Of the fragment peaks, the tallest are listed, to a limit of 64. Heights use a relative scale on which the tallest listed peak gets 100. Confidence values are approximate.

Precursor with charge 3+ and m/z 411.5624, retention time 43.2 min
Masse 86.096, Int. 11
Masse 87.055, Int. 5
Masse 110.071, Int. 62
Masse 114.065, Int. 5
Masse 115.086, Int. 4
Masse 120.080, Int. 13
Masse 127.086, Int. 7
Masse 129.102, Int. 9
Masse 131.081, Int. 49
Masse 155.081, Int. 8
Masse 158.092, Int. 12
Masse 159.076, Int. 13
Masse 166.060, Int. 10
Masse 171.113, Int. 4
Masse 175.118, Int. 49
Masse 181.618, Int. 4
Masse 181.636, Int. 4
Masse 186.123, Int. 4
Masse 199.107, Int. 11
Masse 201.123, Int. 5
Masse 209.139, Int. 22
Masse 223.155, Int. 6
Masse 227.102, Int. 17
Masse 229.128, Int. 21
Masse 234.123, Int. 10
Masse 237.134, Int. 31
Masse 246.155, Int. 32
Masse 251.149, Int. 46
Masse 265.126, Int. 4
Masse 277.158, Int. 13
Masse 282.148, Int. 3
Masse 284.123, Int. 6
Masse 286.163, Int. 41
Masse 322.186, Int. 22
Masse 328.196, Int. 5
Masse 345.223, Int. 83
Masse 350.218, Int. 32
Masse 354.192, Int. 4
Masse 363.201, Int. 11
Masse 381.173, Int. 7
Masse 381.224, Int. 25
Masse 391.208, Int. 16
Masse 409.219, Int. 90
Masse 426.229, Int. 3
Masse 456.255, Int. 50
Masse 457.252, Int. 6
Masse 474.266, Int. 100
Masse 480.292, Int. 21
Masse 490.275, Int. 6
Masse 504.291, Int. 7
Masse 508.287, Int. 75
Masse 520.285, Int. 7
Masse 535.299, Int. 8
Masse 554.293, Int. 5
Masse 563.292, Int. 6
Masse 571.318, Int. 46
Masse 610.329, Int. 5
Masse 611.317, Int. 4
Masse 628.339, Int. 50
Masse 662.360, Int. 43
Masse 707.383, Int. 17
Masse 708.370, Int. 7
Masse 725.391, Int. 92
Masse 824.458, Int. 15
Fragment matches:
474.266 → y4
725.391 → y7
409.219 → b4
345.223 → y3
508.287 → b5
110.071 → immonium H
456.255 → y4-H2O
628.339 → y6
131.081 → a2
175.118 → y1
571.318 → y5
251.149 → internal IH
662.360 → b7
286.163 → y5 2+
350.218 → internal IHV
246.155 → y2
237.134 → internal HV
381.224 → a4
322.186 → internal AIH
209.139 → internal HV-CO
480.292 → a5
229.128 → y2-NH3
707.383 → y7-H2O
227.102 → internal PE
391.208 → b4-H2O
824.458 → y8
277.158 → y5-H2O 2+
159.076 → b2
158.092 → y1-NH3
86.096 → immonium L/I
199.107 → internal PE-CO
363.201 → y7 2+
155.081 → internal PG
381.173 → internal PGPE
708.370 → y7-NH3
127.086 → internal PG-CO
223.155 → internal IH-CO
490.275 → b5-H2O
284.123 → internal GPE
610.329 → y6-H2O
554.293 → y5-NH3
328.196 → y3-NH3
354.192 → y7-H2O 2+
611.317 → y6-NH3
171.113 → internal VA
Interpretation: SAIHVPGPEVAR
Conf.: almost certain
Mods: none
Chemical formula: C54H89N17O16
Precursor error: -1.6 ppm
Explained intensity: 92%
Cleavages seen: 9 of 11
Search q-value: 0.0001
Precursor neutral mass: 1231.665 Da
Cleavage: one end was not made by the enzyme

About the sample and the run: The sample derives from Arabidopsis thaliana. Sample conditions: genotype: DCS3 overexpression (HA tag); treatment: immunoprecipitation bait DCS3 (HA tag). Proteins were digested with trypsin. Fragmentation: HCD; instrument: Orbitrap Fusion.